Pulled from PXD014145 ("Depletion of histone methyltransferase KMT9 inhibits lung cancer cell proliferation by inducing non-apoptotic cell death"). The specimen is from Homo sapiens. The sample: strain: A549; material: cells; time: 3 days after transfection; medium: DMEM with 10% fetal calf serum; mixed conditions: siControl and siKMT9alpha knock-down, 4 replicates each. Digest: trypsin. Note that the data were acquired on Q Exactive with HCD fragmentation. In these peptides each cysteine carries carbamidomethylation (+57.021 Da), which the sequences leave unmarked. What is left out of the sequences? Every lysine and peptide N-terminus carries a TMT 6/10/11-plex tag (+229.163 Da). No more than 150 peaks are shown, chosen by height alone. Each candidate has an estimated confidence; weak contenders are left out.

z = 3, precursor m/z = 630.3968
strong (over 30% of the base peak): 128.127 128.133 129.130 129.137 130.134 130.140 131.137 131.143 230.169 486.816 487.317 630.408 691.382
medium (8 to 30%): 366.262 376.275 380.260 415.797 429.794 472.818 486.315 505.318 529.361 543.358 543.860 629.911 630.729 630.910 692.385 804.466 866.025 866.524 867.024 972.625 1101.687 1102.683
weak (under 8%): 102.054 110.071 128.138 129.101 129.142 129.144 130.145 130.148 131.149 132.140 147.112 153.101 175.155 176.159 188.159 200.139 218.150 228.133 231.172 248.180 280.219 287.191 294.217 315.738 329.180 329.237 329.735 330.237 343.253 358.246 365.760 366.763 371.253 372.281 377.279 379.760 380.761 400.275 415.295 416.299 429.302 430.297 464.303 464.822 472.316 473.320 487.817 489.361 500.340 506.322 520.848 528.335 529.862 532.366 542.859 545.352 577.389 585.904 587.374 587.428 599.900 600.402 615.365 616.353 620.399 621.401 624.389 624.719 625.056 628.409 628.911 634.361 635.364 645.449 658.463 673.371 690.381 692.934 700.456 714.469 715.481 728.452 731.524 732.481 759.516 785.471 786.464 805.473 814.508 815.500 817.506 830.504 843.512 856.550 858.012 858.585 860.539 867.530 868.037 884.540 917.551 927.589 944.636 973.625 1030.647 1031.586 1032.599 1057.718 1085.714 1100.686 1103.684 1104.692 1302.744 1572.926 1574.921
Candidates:
  KATVNLLGEEK 99%
Modified residues: only the fixed ones; Molecular formula: C76[13C]12H152N17[15N]3O24; Precursor error: +4.4 ppm; Intensity explained: 68%; Bonds covered: 10 of 10; Source protein: Receptor expression-enhancing protein 5 (REEP5, Q00765); Location: 176-186; Species: Homo sapiens; Order taken from the database: none
Ions assigned:
- 102.054: imm(E)
- 128.127: reporter ion
- 128.133: reporter ion
- 128.138: reporter ion
- 129.130: reporter ion
- 129.137: reporter ion
- 129.142: reporter ion
- 129.144: reporter ion
- 130.134: reporter ion
- 130.140: reporter ion
- 130.145: reporter ion
- 130.148: reporter ion
- 131.137: reporter ion
- 131.143: reporter ion
- 131.149: reporter ion
- 132.140: reporter ion isotope
- 200.139: int NL-CO
- 228.133: int NL
- 230.169: whole tag
- 231.172: whole tag isotope
- 294.217: b1^2+
- 329.735: b2^2+
- 330.237: b2^2+ isotope
- 371.253: b3-H2O^2+
- 376.275: y1
- 377.279: y1 isotope
- 380.260: b3^2+
- 380.761: b3^2+ isotope
- 429.794: b4^2+
- 430.297: b4^2+ isotope
- 486.816: b5^2+
- 487.317: b5^2+ isotope
- 487.817: b5^2+ 2nd isotope
- 505.318: y2
- 506.322: y2 isotope
- 543.358: b6^2+
- 543.860: b6^2+ isotope
- 587.428: b1
- 599.900: b7^2+
- 600.402: b7^2+ isotope
- 616.353: y9^2+
- 624.389: parent-H2O^3+
- 624.719: parent-NH3^3+
- 625.056: parent-NH3^3+ isotope
- 628.409: b8^2+
- 628.911: b8^2+ isotope
- 634.361: y3
- 635.364: y3 isotope
- 658.463: b2
- 673.371: y4-H2O
- 691.382: y4
- 692.385: y4 isotope
- 692.934: b9^2+
- 731.524: a3
- 759.516: b3
- 804.466: y5
- 805.473: y5 isotope
- 858.585: b4
- 917.551: y6
- 944.636: a5
- 972.625: b5
- 973.625: b5 isotope
- 1031.586: y7
- 1057.718: a6
- 1085.714: b6
- 1302.744: y10